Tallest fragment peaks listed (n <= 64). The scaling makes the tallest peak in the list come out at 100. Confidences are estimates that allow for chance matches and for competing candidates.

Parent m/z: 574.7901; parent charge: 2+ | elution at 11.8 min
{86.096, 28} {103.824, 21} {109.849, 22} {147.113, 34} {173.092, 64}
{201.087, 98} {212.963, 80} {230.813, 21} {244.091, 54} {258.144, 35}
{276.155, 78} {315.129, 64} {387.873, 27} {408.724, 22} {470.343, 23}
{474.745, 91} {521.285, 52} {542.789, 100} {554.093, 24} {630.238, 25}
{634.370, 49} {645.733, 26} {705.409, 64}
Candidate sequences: {"AENEALAM(ox)RK": "firm"}
Elemental formula: C46H81N15O17S
Calculated monoisotopic mass: 1147.5656 Da
Mass error: +0.1 ppm
Bond coverage: 6 of 9
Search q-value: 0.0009
Protein: B-cell receptor-associated protein (BCAP31, Q5E9F1)
Measured neutral mass: 1147.566 Da
Residues the ladder does not order: A1-E2, A7-R9
Fragment matches:
{86.096, 28}(imm(L/I)) {103.824, 21}(?) {109.849, 22}(?) {147.113, 34}(y1+) {173.092, 64}(a2+)
{201.087, 98}(b2+) {212.963, 80}(?) {230.813, 21}(?) {244.091, 54}(internal-EN) {258.144, 35}(?)
{276.155, 78}(?) {315.129, 64}(b3+) {387.873, 27}(?) {408.724, 22}(y7-H2O++) {470.343, 23}(?)
{474.745, 91}(y8++) {521.285, 52}(y4+) {542.789, 100}(precursor-CH4SO++) {554.093, 24}(?) {630.238, 25}(?)
{634.370, 49}(y5+) {645.733, 26}(?) {705.409, 64}(y6+)

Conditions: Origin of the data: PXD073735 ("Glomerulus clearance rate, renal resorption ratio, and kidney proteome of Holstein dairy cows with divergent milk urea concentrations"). Source species: Bos taurus. Recorded for this sample: strain: German Holstein; material: kidney cortex and medulla; medium: total mixed ration, 15% crude protein. Cleavage enzyme: trypsin. Instrument for these spectra: Q Exactive HF.